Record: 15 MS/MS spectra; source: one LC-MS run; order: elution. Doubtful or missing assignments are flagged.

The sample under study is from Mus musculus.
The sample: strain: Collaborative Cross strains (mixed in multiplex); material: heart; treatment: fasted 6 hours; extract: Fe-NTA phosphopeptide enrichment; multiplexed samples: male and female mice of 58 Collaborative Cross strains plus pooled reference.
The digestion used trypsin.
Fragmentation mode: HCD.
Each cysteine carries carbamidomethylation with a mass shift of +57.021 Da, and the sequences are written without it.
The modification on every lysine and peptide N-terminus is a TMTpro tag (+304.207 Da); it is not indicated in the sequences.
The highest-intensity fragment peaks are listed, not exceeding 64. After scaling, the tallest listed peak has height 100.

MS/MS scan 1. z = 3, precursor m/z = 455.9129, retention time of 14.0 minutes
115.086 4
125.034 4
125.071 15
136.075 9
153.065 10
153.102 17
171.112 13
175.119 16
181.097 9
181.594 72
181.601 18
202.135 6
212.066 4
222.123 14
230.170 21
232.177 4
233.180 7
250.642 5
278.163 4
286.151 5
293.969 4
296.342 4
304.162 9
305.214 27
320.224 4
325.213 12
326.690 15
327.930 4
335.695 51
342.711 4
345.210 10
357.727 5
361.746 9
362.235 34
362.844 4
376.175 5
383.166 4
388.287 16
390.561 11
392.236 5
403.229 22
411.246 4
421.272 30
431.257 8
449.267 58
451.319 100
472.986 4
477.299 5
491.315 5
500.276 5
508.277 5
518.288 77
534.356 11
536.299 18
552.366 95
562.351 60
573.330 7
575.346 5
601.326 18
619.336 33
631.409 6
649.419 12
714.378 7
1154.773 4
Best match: GSST[+79.9663]PTK
Chance of being right: 0.95
Close rivals: none
Mods: phosphorylation on T4; Cleavages seen: 6 of 6; Protein's organism: Mus musculus
Assignments: y1 451.319; y2 552.366; b3-H2O 518.288; b2 449.267; b1 362.235; b4-H3PO4 619.336; a2 421.272; whole tag 305.214; b3 536.299; y3++ 325.213; y3 649.419; y2-H2O 534.356; b2-H2O 431.257; y3-H2O 631.409

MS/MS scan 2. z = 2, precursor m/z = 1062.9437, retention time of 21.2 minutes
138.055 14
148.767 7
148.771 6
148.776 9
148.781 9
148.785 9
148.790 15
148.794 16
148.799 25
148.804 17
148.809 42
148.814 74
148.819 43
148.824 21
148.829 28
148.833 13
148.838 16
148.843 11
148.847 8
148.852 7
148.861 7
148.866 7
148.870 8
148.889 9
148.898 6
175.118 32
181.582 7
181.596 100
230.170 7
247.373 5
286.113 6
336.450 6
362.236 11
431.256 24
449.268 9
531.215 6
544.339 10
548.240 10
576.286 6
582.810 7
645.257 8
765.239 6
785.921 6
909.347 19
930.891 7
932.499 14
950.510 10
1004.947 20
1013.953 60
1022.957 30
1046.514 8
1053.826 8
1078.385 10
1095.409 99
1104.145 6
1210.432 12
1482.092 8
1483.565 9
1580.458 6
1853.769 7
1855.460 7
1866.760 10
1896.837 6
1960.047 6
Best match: GS[+79.9663]ISSVDGESCNGSNDR
Chance of being right: 0.80
Close rivals: GSIS[+79.9663]SVDGESCNGSNDR, 0.10; GSISS[+79.9663]VDGESCNGSNDR, 0.05
Protein's organism: Mus musculus
Assignments, assuming the first: y10 1095.409; precursor-H3PO4++ 1013.953; y1 175.118; b2-H3PO4 431.256; y8 909.347; b7-H3PO4 932.499; y11 1210.432; b1 362.236; b3-H3PO4 544.339; y5 548.240; y10-NH3 1078.385; y14 1483.565; y6-NH3 645.257; y5-NH3 531.215

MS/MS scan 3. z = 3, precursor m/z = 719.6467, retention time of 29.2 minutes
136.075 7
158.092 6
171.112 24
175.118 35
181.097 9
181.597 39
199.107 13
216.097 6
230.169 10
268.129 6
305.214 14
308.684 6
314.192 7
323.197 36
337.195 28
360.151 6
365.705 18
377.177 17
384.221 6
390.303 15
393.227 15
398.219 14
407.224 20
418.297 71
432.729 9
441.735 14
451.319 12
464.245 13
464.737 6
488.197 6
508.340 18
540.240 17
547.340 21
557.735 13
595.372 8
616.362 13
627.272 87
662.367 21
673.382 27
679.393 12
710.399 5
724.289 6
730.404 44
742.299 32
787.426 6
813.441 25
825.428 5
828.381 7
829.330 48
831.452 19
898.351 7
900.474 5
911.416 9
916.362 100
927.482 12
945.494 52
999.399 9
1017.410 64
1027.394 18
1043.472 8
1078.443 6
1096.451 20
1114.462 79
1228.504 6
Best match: LES[+79.9663]GGTNPTSSDSYSDR
Chance of being right: 0.99
Close rivals: none
Mods: phosphorylation on S3; Cleavages seen: 13 of 16; Protein's organism: Mus musculus
Assignments: y8 916.362; y5 627.272; y10 1114.462; b1 418.297; y9 1017.410; b7-H3PO4 945.494; y7 829.330; b5-H3PO4 730.404; y1 175.118; y6 742.299; b4-H3PO4 673.382; int. PT-CO 171.112; b2 547.340; y10-H2O 1096.451; b6-H3PO4 831.452; y3 377.177; y4 540.240; a1 390.303; whole tag 305.214; int. PT 199.107; b3-H3PO4 616.362; y10++ 557.735; b6-H2O 911.416; y9-H2O 999.399; int. PT-H2O 181.097; b7 1043.472; immonium Y 136.075; b5 828.381; y8-H2O 898.351; int. TN 216.097; y3-NH3 360.151; int. PTSSD 488.197; y6-H2O 724.289; y11 1228.504; y1-NH3 158.092

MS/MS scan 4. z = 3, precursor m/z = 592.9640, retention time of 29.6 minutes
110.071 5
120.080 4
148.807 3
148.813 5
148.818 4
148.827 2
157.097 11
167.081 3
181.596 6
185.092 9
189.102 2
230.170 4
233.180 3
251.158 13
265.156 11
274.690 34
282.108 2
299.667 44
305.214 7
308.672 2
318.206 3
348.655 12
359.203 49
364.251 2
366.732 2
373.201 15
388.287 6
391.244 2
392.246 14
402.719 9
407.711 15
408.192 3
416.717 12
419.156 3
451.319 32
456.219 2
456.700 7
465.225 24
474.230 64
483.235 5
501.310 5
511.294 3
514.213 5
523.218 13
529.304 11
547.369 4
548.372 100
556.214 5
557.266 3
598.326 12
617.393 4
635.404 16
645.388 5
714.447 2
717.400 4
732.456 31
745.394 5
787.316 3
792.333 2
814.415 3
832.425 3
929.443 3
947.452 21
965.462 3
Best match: SHS[+79.9663]FSDPSPK
Chance of being right: 0.98
Close rivals: none
Mods: phosphorylation on S3; Cleavages seen: 7 of 9
Assignments: y2 548.372; b6-H3PO4++ 474.230; b3-H3PO4++ 299.667; y2++ 274.690; y1 451.319; y4 732.456; b6-H3PO4 947.452; y3 635.404; b4-H3PO4++ 373.201; b1 392.246; b6++ 523.218; b5-H3PO4++ 416.717; b3-H3PO4 598.326; b3++ 348.655; b2 529.304; int. PS-CO 157.097; b2++ 265.156; int. PS 185.092; b5-H2O++ 456.700; whole tag 305.214; b6-H2O++ 514.213; immonium H 110.071; b4-H3PO4 745.394; a2 501.310; immonium F 120.080; y3-H2O 617.393; int. PS-H2O 167.081; y3++ 318.206; b5-H3PO4 832.425; b2-H2O 511.294; y4-H2O 714.447; y4++ 366.732; a1 364.251

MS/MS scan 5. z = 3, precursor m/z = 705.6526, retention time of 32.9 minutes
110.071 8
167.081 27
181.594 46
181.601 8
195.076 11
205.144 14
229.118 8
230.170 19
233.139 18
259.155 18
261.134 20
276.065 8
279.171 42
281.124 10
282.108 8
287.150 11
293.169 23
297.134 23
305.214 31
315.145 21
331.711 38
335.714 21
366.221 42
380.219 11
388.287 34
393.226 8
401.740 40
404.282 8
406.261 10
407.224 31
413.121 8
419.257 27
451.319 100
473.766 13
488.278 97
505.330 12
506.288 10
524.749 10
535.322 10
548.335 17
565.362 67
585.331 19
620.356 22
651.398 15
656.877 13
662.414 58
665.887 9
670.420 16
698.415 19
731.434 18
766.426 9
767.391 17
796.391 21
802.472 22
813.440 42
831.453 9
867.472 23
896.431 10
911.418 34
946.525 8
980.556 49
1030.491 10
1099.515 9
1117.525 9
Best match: NS[+79.9663]PLDCGSAS[+79.9663]PNK
Chance of being right: 0.99
Close rivals: none
Mods: phosphorylation on S2 and phosphorylation on S10; Cleavages seen: 6 of 12; Protein's organism: Mus musculus
Assignments: y1 451.319; b2-H3PO4 488.278; y2 565.362; y3 662.414; y4-H3PO4++ 366.221; b5-H3PO4 813.440; y5-H3PO4++ 401.740; y3++ 331.711; b5 911.418; whole tag 305.214; b1 419.257; y5-H3PO4 802.472; b4 796.391; b3-H3PO4 585.331; b4-H3PO4 698.415; y4-H3PO4 731.434; y2-NH3 548.335; y7-H3PO4++ 473.766; b7-H3PO4 1030.491; b8-H3PO4 1117.525; y7-H3PO4 946.525; int. LD 229.118; int. DC 276.065

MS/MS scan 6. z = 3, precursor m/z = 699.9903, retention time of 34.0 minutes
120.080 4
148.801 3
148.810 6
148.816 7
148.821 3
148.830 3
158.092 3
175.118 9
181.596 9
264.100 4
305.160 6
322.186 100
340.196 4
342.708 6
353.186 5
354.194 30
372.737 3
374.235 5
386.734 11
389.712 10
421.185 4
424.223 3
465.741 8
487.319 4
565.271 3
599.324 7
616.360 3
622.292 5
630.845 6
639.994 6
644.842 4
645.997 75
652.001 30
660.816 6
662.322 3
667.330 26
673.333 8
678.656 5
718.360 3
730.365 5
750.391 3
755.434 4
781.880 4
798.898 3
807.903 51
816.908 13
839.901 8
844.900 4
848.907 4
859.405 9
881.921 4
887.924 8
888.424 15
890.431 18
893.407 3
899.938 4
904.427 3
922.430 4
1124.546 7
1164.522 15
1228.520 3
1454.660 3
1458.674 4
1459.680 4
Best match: S[+79.9663]LERPSSSASM[+15.9949]AGDFR
Chance of being right: 0.90
Close rivals: none
Mods: phosphorylation on S1 and oxidation on M11; Cleavages seen: 4 of 15; Protein's organism: Mus musculus
Assignments: y2 322.186; precursor-H3PO4+++ 667.330; y12-CH4SO 1164.522; b4-H3PO4++ 386.734; y1 175.118; b14-H3PO4++ 839.901; b7-NH3 1124.546; y2-NH3 305.160; precursor-CH4SO+++ 678.656; b10-H3PO4++ 644.842; b2-H3PO4 487.319; immonium F 120.080; b3-H3PO4 616.360; y9-CH4SO 893.407; b11-H3PO4++ 718.360; y5 565.271; y12 1228.520; y1-NH3 158.092

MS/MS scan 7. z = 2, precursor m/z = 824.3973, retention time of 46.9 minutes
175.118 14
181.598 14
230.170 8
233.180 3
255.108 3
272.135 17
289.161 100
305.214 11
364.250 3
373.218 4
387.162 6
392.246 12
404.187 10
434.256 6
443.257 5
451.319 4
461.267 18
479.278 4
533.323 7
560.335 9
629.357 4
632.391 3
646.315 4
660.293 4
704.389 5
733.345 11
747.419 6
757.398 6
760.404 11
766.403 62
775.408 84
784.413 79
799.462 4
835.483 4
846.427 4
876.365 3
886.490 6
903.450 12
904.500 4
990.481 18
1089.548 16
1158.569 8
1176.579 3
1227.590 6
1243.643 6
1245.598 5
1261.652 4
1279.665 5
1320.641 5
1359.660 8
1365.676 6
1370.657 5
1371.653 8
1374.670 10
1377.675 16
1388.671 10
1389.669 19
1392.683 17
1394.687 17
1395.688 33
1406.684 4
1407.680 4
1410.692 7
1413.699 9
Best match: SS[+79.9663]VSGISLEDNR
Chance of being right: 0.95
Close rivals: none
Mods: phosphorylation on S2; Cleavages seen: 10 of 11; Protein's organism: Mus musculus
Assignments: y2 289.161; precursor-H3PO4++ 775.408; b2-H3PO4 461.267; y9 990.481; y2-NH3 272.135; y10 1089.548; y1 175.118; b1 392.246; y8 903.450; whole tag 305.214; y6 733.345; y3 404.187; b3-H3PO4 560.335; y11-H3PO4 1158.569; y3-NH3 387.162; b5-H3PO4 704.389; b10-H3PO4 1261.652; y5 646.315; b7-H3PO4 904.500; y7 846.427; a1 364.250

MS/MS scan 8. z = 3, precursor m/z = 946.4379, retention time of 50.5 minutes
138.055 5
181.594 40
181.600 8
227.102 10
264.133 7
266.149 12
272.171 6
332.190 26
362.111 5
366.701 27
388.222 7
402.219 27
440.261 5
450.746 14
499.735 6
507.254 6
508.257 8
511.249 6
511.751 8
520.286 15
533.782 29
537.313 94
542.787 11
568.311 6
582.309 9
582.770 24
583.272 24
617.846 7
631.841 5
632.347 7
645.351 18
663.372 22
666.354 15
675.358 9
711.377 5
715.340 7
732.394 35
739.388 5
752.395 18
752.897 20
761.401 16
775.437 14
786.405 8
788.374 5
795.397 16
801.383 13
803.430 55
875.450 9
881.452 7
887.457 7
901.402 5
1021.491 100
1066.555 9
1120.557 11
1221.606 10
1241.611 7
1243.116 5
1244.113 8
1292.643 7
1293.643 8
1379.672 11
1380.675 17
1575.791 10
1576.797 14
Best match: RSDS[+79.9663]APPS[+79.9663]PVSATVPEEEPPAPR
Chance of being right: 0.99
Close rivals: none
Mods: phosphorylation on S4 and phosphorylation on S8; Cleavages seen: 14 of 22; Protein's organism: Mus musculus
Assignments: y9 1021.491; y5 537.313; b5-H3PO4 803.430; b4-H3PO4 732.394; b4-H3PO4++ 366.701; b5-H3PO4++ 402.219; b3++ 332.190; b8-H3PO4++ isotope 583.272; b8-H3PO4++ 582.770; b3 663.372; y13 isotope 1380.675; y7 795.397; y6 666.354; y5-NH3 520.286; y15 isotope 1576.797; b6-H3PO4++ 450.746; int. APP 266.149; y13 1379.672; y10 1120.557; y15 1575.791; y11 1221.606; int. PE 227.102; y12 isotope 1293.643; y9++ isotope 511.751; y12 1292.643; y9++ 511.249; b6++ 499.735; y2 272.171; int. PPS[+79.9663] 362.111; y4 440.261; b5 901.402

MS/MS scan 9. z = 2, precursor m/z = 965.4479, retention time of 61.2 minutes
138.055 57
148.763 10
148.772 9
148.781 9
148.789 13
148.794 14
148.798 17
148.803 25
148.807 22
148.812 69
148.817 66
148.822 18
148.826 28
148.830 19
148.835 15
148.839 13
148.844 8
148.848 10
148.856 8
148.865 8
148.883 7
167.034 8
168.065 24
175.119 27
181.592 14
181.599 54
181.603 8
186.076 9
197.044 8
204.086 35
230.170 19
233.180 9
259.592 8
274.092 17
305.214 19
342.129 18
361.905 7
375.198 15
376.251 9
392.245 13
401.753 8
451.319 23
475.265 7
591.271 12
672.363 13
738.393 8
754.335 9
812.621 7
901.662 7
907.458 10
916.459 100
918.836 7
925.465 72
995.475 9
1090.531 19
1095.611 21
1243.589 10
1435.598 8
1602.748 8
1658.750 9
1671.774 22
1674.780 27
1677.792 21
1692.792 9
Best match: SQS[+79.9663]TFQLYSEAER
Chance of being right: 0.95
Close rivals: none
Mods: phosphorylation on S3; Cleavages seen: 7 of 12; Protein's organism: Mus musculus
Assignments: precursor-H3PO4++ 916.459; y1 175.119; whole tag 305.214; y3 375.198; b1 392.245; y5 591.271; y10 1243.589; y8 995.475; y6 754.335

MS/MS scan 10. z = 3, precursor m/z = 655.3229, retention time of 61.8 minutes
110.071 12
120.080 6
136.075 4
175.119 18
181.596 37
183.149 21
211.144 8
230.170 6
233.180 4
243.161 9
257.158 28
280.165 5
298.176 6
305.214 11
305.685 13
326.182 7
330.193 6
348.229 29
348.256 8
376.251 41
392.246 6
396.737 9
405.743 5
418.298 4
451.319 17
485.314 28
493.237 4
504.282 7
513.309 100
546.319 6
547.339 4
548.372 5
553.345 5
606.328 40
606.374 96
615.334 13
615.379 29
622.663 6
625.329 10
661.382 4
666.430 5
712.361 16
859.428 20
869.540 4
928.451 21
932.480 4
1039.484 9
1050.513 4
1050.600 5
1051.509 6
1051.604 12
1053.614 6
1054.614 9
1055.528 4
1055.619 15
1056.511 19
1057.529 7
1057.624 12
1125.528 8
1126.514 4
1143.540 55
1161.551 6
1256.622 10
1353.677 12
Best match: AHPLSQS[+79.9663]FSSYSIR
Chance of being right: 0.98
Close rivals: none
Mods: phosphorylation on S7; Cleavages seen: 8 of 13; Protein's organism: Mus musculus
Assignments: b2 513.309; y10-H3PO4 1143.540; b1 376.251; a2 485.314; b2++ 257.158; y8-H3PO4 928.451; int. PL-CO 183.149; y7 859.428; y9-H3PO4 1056.511; y1 175.119; y6 712.361; b3++ 305.685; immonium H 110.071; y12-H3PO4 1353.677; whole tag 305.214; y11-H3PO4 1256.622; y5 625.329; b5-H2O++ 396.737; a1 348.256; int. PL 211.144; b7-H3PO4++ 504.282; precursor-H3PO4+++ 622.663; int. PLS 298.176; immonium F 120.080; int. PLS-H2O 280.165; b5++ 405.743; immonium Y 136.075

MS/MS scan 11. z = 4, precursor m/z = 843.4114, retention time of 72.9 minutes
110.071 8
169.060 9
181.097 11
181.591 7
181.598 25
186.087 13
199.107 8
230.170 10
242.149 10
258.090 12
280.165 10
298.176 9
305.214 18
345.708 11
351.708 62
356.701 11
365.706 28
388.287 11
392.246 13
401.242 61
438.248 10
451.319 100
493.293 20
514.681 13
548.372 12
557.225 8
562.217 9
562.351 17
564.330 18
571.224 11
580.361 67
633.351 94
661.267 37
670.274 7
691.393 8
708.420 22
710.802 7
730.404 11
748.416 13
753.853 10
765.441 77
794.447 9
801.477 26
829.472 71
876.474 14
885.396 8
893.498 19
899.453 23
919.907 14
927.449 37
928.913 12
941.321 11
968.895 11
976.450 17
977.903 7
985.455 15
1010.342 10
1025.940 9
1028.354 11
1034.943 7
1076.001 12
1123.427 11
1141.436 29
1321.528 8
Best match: STAS[+79.9663]PVPCEEQCHSLPTVLQGQEK
Chance of being right: 0.99
Close rivals: none
Mods: phosphorylation on S4; Cleavages seen: 10 of 23; Protein's organism: Mus musculus
Assignments: y1 451.319; b4-H3PO4 633.351; y4 765.441; b6-H3PO4 829.472; y2 580.361; b6 927.449; a6 899.453; y3 708.420; b2 493.293; y5 893.498; b3 564.330; whole tag 305.214; y2-H2O 562.351; b15-H3PO4++ 985.455; y5-NH3 876.474; b1 392.246; y4-NH3 748.416; int. QG 186.087; b14-H3PO4++ 928.913; int. PC 258.090; int. PT-H2O 181.097; b14-H2O++ 968.895; b5-H3PO4 730.404; y3-H2O++ 345.708; int. LQ 242.149; y5-H2O++ 438.248; int. SLP-H2O 280.165; int. SLP 298.176; immonium H 110.071; int. PT 199.107; b13-H3PO4++ 885.396; y3-NH3 691.393; b14++ 977.903

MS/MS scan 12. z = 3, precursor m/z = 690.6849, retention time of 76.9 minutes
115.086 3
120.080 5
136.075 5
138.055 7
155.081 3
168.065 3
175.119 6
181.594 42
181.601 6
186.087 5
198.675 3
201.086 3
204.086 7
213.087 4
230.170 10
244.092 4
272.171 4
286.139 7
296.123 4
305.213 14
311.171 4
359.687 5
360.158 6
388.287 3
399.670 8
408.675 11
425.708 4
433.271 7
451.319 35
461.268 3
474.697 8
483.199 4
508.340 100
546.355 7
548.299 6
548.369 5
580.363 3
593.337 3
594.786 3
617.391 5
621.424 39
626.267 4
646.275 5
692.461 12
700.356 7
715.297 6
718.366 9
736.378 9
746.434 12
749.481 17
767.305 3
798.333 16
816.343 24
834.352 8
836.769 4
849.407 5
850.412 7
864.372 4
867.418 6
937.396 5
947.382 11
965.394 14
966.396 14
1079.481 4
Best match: SS[+79.9663]SSTMLDGAGALGK
Chance of being right: 0.55
Close rivals: S[+79.9663]SSSTMLDGAGALGK, 0.20; SSS[+79.9663]STMLDGAGALGK, 0.20
Protein's organism: Mus musculus
Assignments, assuming the first: y2 508.340; y3 621.424; y1 451.319; b5-H2O 816.343; y5 749.481; b6 isotope 966.396; whole tag 305.213; b6 965.394; y4 692.461; b6-H2O 947.382; b5-H3PO4 736.378; b5 834.352; int. LDG 286.139; b4-H2O 715.297; b6-H3PO4 867.418; b3-H3PO4 548.299; int. MLD 360.158; b3 646.275; a6 937.396; int. GAG 186.087; int. DGA 244.092; b2-H3PO4 461.268

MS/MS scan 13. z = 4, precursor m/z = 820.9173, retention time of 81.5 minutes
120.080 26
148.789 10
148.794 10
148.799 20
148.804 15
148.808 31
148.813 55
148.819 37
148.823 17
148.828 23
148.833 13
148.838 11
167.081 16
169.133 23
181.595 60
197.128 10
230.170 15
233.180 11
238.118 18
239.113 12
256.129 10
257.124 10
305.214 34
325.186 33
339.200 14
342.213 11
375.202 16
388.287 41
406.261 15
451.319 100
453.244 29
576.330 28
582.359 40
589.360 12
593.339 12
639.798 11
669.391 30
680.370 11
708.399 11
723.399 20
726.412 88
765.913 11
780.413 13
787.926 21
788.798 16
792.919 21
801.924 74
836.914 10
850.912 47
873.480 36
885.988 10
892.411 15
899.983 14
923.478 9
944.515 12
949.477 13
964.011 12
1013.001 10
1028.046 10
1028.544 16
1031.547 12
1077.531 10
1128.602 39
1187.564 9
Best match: TTS[+79.9663]FAESCKPVQQPSAFGSMK
Chance of being right: 0.60
Close rivals: TT[+79.9663]SFAESCKPVQQPSAFGSMK, 0.35
Protein's organism: Mus musculus
Assignments, assuming the first: y1 451.319; y4 726.412; b9-H3PO4++ 801.924; b9++ 850.912; y2 582.359; y8 1128.602; y5 873.480; whole tag 305.214; int. PVQ 325.186; y3 669.391; int. PVQQ 453.244; b3-H3PO4 576.330; immonium F 120.080; int. PV-CO 169.133; b4-H3PO4 723.399; int. PSA-H2O 238.118; b13-H3PO4++ isotope 1028.544; b1 406.261; b5 892.411; b11-H3PO4++ 899.983; b12-H3PO4++ 964.011; y6 944.515; int. CK 593.339; y7 1031.547; int. SCK 680.370; y4-H2O 708.399; int. PV 197.128; int. QQ 257.124; int. PSA 256.129; b12++ 1013.001; b13-H3PO4++ 1028.046; b6-H3PO4 923.478

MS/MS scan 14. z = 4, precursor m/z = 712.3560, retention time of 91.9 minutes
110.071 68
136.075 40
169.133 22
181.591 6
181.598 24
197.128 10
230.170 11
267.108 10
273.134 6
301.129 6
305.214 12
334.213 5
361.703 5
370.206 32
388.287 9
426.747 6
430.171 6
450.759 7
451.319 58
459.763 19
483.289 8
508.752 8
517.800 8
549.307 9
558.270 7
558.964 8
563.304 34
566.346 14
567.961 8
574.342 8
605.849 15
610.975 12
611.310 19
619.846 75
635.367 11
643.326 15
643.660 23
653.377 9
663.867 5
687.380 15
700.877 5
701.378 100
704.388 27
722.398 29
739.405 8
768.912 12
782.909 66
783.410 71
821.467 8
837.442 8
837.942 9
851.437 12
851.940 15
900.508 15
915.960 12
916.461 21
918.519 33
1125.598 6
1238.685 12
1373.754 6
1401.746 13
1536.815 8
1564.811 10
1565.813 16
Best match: RYDLLCLYYHEPVS[+79.9663]SDK
Chance of being right: 0.85
Close rivals: RYDLLCLYYHEPVSS[+79.9663]DK, 0.15
Mods: phosphorylation on S14; Cleavages seen: 13 of 16; Protein's organism: Mus musculus
Assignments, assuming the first: b8++ 701.378; b7++ 619.846; b9++ isotope 783.410; immonium H 110.071; b9++ 782.909; y1 451.319; immonium Y 136.075; b6++ 563.304; y6-H3PO4 918.519; b3++ 370.206; y4-H3PO4 722.398; b12+++ isotope 643.660; int. PV-CO 169.133; b11++ isotope 916.461; b11+++ isotope 611.310; y6-H3PO4++ 459.763; b9 isotope 1565.813; b12+++ 643.326; b10++ isotope 851.940; y2 566.346; b8 1401.746; b10++ 851.437; b7 1238.685; whole tag 305.214; b11++ 915.960; b11+++ 610.975; y3-H2O 635.367; int. HE 267.108; b9 1564.811; int. PV 197.128; y3 653.377; y6++ 508.752; y5-H3PO4 821.467; b5++ 483.289; a9 1536.815; b10+++ 567.961; b3 739.405; a8 1373.754; int. YHE 430.171; b4++ 426.747; int. YH 301.129; int. YH-CO 273.134; b6 1125.598; y4-H3PO4++ 361.703

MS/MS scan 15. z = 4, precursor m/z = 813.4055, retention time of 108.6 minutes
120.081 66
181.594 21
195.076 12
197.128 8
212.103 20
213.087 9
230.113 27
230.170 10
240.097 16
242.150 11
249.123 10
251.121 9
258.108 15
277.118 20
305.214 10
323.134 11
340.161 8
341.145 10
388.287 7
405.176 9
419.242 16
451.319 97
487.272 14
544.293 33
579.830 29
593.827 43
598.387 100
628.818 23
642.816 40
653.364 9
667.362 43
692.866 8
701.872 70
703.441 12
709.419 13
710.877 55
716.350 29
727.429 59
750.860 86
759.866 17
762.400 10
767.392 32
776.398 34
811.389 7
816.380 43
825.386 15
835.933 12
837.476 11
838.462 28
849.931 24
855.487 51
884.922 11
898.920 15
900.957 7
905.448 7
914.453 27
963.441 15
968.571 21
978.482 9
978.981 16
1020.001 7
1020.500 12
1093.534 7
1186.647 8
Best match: RIEGGSS[+79.9663]NVFSMFEQTQIQEFK
Chance of being right: 0.60
Close rivals: RIEGGS[+79.9663]SNVFSMFEQTQIQEFK, 0.40
Assignments, assuming the first: y2 598.387; y1 451.319; b11-H2O++ 750.860; immonium F 120.081; y3 727.429; b11-H3PO4++ 710.877; y4 855.487; b10-H3PO4++ 667.362; b9-H3PO4++ 593.827; b12-H2O++ 816.380; b9++ 642.816; b12-H3PO4++ 776.398; b8-H3PO4++ 544.293; b10++ 716.350; y4-NH3 838.462; int. QT 230.113; b14-H3PO4++ 914.453; b13-H3PO4++ 849.931; y5 968.571; int. FE 277.118; int. QT-H2O 212.103; b11++ 759.866; y4-H2O++ 419.242; int. EQ-H2O 240.097; b15-H3PO4++ isotope 978.981; b12++ 825.386; int. EQ 258.108; b14++ 963.441; b13++ 898.920; b7-H3PO4++ 487.272; y3-H2O 709.419; b3 703.441; int. QI 242.150; y4-H2O 837.476; whole tag 305.214; int. FE-CO 249.123; b15-H3PO4++ 978.482; int. FEQ 405.176; b9-H3PO4 1186.647